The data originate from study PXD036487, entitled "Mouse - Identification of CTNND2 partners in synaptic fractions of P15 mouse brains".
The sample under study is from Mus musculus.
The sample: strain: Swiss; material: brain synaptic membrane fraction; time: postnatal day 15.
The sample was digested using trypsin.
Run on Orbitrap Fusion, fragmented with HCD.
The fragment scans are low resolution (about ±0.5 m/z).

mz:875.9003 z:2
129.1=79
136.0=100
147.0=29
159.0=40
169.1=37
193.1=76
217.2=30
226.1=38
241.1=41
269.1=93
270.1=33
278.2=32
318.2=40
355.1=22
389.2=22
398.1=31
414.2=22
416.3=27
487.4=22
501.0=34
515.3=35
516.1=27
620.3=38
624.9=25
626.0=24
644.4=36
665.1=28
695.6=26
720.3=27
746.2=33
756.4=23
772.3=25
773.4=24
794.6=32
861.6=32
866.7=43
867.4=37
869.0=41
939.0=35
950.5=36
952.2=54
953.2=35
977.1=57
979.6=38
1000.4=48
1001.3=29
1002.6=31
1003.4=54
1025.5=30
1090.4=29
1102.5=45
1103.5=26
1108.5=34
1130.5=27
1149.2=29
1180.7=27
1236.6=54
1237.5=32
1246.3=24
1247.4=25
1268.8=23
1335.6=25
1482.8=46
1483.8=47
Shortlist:
  HMFVEQIDMDQVMK, 99%
PTMs: none
Error: -1.6 ppm
Bond coverage: 10 of 13
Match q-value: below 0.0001
Precursor neutral mass: 1749.786 Da
Order taken from the database: H1-M2, I7-D8, Q11-V12
Fragment annotation:
129.1: y1-H2O
147.0: y1
241.1: a2
269.1: b2
278.2: y2
416.3: b3
487.4: a4 or y4-H2O
501.0: b8^2+
515.3: b4
620.3: y5
644.4: b5
772.3: b6
979.6: y8
1000.4: b8
1001.3: b8 13C
1236.6: y10
1237.5: y10 13C
1246.3: b10
1335.6: y11
1482.8: y12
1483.8: y12 13C